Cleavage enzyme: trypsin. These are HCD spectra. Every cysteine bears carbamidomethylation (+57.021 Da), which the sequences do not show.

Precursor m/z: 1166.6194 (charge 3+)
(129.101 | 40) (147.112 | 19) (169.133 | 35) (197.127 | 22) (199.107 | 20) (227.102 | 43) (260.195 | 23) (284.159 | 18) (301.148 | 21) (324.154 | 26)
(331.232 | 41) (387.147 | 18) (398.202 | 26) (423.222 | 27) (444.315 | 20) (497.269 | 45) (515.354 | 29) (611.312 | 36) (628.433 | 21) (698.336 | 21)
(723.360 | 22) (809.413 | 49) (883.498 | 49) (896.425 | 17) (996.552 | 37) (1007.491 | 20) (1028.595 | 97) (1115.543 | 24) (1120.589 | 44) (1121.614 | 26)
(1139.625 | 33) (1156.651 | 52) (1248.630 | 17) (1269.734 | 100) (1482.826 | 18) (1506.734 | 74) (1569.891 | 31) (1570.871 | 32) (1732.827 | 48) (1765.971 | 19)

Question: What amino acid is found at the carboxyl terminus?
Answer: Lysine (K).

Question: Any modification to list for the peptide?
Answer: No modification to report.

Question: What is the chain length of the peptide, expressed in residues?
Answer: Number of residues: 33.

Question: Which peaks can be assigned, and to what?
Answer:
129.101,y(1)-H2O
147.112,y(1)
169.133,PV-CO internal
197.127,PV internal
199.107,PT internal
227.102,PE internal
260.195,y(2)
284.159,PVS internal
301.148,VSN internal
324.154,PEP internal
331.232,y(3)
387.147,QEE internal
398.202,PVSN internal
423.222,PEPV internal
444.315,y(4)
497.269,PVSNV internal
515.354,y(5)
611.312,b(6)
628.433,y(6)
809.413,b(8)
883.498,y(17)(2+)
996.552,y(19)(2+)
1028.595,y(10)
1120.589,b(11)
1139.625,y(11)-NH3
1156.651,y(11)
1248.630,b(12)
1269.734,y(12)
1482.826,y(14)
1506.734,b(14)
1569.891,y(15)
1732.827,b(16)
1765.971,y(17)

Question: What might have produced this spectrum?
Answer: AKGPEQPTPTIQEEPEPVSNVLQGDDILALAIK 99%

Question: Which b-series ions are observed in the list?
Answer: b6, b8, b11, b12, b14 and b16.

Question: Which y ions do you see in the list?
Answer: y1, y2, y3, y4, y5, y6, y10, y11, y12, y14, y15, y17 and y19.